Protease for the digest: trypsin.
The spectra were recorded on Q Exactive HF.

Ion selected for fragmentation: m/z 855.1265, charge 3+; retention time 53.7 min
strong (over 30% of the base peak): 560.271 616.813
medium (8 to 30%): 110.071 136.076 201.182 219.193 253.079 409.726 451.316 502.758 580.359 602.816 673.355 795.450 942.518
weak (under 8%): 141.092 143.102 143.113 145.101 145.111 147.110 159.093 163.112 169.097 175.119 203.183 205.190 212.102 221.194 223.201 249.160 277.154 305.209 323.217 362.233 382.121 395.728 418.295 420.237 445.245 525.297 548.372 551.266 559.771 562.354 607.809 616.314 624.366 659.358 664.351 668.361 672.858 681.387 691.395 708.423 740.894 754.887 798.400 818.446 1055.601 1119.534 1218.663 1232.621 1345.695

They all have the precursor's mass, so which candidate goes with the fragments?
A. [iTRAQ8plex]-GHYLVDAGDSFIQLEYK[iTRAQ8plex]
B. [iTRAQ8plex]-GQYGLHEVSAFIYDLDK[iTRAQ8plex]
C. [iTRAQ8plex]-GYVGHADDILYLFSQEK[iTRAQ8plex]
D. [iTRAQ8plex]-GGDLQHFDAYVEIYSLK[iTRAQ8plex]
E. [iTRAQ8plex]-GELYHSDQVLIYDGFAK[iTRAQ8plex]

C; [iTRAQ8plex]-GYVGHADDILYLFSQEK[iTRAQ8plex].

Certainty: high
Peak assignments: H immonium (110.071), Y immonium (136.076), internal-LY-CO (249.160), internal-LY (277.154), b1 (362.233), b5 2+ (409.726), b6 2+ (445.245), y1 (451.316), b7 2+ (502.758), b2 (525.297), b8-H2O 2+ (551.266), b8 2+ (560.271), y2-H2O (562.354), y2 (580.359), b9-H2O 2+ (607.809), b9 2+ (616.813), b3 (624.366), b10-H2O 2+ (664.351), b10 2+ (673.355), b4 (681.387), y3-NH3 (691.395), y3 (708.423), b11 2+ (754.887), y4 (795.450), b5 (818.446), y5 (942.518), y6 (1055.601), b8 (1119.534), y7 (1218.663), b9 (1232.621), b10 (1345.695)